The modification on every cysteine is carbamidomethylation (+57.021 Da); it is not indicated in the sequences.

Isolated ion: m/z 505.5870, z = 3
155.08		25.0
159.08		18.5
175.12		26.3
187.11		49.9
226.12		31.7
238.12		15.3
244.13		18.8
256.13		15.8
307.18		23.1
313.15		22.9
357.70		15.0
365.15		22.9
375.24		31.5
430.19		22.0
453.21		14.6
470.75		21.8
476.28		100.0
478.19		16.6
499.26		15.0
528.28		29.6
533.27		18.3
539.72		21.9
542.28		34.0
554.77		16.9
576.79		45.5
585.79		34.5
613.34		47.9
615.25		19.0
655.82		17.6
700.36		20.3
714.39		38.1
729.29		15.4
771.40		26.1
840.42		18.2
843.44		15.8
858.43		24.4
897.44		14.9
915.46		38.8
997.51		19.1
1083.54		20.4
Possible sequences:
#1 DKADKAAASGPASASAP: 99%
Modified residues: none | Error: +1.3 ppm | Backbone bonds with an ion: 9 of 16 | Source protein: Integral membrane protein 2C (Itm2c, Q91VK4) | Residues: 16-32 | Precursor neutral mass: 1513.739 Da | Order not fixed by the main ion series: D1-K2, A3-D4, K5-A7, P11-A12, A14-S15, A16-P17
Identified fragments:
y2	187.11
b2	244.13
b4	430.19
b7	700.36
b8	771.40
b9	858.43
b10	915.46
b12	1083.54
b12²⁺	542.28
b13²⁺	585.79
y3-H2O	256.13
b2-H2O	226.12
b9-H2O	840.42
b10-H2O	897.44
b12-H2O²⁺	533.27
b13-H2O²⁺	576.79
b15-H2O²⁺	655.82
internal GP	155.08
internal AS	159.08
internal ASGP	313.15

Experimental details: Data were acquired on peptides that had not been treated with a protease. Analysis was carried out on Q Exactive.